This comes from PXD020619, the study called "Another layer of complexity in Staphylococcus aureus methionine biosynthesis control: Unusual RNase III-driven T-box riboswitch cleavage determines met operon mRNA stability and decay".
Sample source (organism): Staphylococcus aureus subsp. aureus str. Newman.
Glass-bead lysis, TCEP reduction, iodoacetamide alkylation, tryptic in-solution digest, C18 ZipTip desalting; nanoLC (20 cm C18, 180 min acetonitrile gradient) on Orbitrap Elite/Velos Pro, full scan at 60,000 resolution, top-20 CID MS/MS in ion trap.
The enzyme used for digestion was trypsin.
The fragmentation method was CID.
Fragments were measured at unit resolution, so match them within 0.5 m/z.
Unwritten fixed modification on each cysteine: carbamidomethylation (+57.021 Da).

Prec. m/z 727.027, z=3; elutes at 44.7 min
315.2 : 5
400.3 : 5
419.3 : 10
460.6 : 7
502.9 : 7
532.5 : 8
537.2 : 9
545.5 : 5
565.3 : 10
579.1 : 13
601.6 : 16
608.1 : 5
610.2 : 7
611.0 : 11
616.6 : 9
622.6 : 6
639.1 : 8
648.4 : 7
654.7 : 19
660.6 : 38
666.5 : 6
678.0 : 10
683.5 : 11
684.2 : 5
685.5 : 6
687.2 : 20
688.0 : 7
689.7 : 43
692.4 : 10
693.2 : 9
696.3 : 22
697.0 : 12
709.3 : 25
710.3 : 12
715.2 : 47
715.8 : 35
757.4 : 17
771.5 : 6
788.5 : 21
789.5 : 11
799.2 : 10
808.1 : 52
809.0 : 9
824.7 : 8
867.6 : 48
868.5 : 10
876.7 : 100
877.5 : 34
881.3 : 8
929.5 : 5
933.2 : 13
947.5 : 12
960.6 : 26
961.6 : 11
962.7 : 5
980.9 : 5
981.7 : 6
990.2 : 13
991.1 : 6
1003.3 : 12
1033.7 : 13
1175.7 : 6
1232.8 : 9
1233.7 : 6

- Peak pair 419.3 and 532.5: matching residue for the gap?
  Here the gap is 113.2, a match for leucine or isoleucine (L/I) with its residue mass of 113.1.

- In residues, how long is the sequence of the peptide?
  Peptide length = 20 residues.

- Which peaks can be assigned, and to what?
  y3	419.3
y4	532.5
y5	660.6
y6	788.5
y8	960.6
y10	1175.7
y11	1232.8
y12²⁺	685.5
y14²⁺	757.4
y15²⁺	808.1
y16²⁺	876.7
y17²⁺	933.2
y17³⁺	622.6
y18²⁺	990.2
y19²⁺	1033.7
y19³⁺	689.7
b3	315.2
b5	565.3
b6	666.5
b9	947.5
b10²⁺	502.9
b13²⁺	639.1
b14²⁺	696.3
b16²⁺	824.7
b17²⁺	881.3
b19²⁺	1003.3
y6-NH3	771.5
y15-H2O²⁺	799.2
y16-H2O²⁺	867.6
b6-H2O	648.4
b9-H2O	929.5
b12-H2O²⁺	601.6
a4	400.3
y6 13C	789.5
y8 13C	961.6
y11 13C	1233.7

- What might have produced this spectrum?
  ISNIHTSGHGSQGDQQLMLR 99%

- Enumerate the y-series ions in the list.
  y3, y4, y5, y6, y8, y10, y11, y12, y14, y15, y16, y17, y18 and y19.

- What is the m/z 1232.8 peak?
  The peak at m/z 1232.8 is assigned to y11, which represents the last 11 residues (GSQGDQQLMLR), charge 1+.